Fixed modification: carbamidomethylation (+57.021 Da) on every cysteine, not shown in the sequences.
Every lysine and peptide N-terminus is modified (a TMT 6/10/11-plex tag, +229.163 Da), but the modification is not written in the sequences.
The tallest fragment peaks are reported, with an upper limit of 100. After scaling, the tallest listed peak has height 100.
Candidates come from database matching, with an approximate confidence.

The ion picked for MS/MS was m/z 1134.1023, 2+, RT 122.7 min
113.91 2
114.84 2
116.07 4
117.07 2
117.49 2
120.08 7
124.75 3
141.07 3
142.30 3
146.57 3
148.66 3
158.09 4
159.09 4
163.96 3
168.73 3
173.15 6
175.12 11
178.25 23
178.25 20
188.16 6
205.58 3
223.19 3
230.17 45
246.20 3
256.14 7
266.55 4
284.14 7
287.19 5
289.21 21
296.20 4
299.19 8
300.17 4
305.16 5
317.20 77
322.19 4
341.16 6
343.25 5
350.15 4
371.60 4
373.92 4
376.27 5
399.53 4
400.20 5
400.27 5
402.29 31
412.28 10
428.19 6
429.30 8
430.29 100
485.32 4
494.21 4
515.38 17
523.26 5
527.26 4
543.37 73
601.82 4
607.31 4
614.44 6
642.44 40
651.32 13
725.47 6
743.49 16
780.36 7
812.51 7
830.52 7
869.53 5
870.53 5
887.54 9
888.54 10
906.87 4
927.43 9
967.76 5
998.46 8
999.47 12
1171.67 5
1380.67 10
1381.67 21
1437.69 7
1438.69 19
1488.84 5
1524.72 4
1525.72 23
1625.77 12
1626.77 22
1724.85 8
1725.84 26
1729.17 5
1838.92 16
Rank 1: SIIVTSGPWVAFEQSNFR
Certainty: 0.99
Competing matches: none close
Formula: C102[13C]4H160N25[15N]O29
Mass error: -2.1 ppm
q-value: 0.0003
Source protein: Beta-crystallin B1 (CRYBB1, P07318)
Order not shown by the fragments: P8-V10, S15-N16
Marked peaks:
| m/z | ion |
|---|---|
| 120.08 | imm(F) |
| 158.09 | y1-NH3 |
| 159.09 | imm(W) |
| 175.12 | y1 |
| 230.17 | tag ion |
| 256.14 | int PW-CO |
| 284.14 | int PW |
| 289.21 | a1 |
| 305.16 | y2-NH3 |
| 317.20 | b1 |
| 322.19 | y2 |
| 341.16 | int GPW |
| 402.29 | a2 |
| 412.28 | b2-H2O |
| 428.19 | int SGPW |
| 430.29 | b2 |
| 515.38 | a3 |
| 523.26 | y4 |
| 543.37 | b3 |
| 614.44 | a4 |
| 642.44 | b4 |
| 651.32 | y5 |
| 725.47 | b5-H2O |
| 743.49 | b5 |
| 780.36 | y6 |
| 812.51 | b6-H2O |
| 830.52 | b6 |
| 869.53 | b7-H2O |
| 870.53 | b7-H2O iso1 |
| 887.54 | b7 |
| 888.54 | b7 iso1 |
| 927.43 | y7 |
| 998.46 | y8 |
| 1380.67 | y11 |
| 1437.69 | y12 |
| 1524.72 | y13 |
| 1625.77 | y14 |
| 1626.77 | y14 iso1 |
| 1724.85 | y15 |

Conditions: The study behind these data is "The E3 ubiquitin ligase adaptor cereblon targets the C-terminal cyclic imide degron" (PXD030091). Organisms in this study: Homo sapiens and Bos taurus. Protein cleavage by trypsin. Instrument used: Orbitrap Fusion Lumos. Fragmentation used: HCD.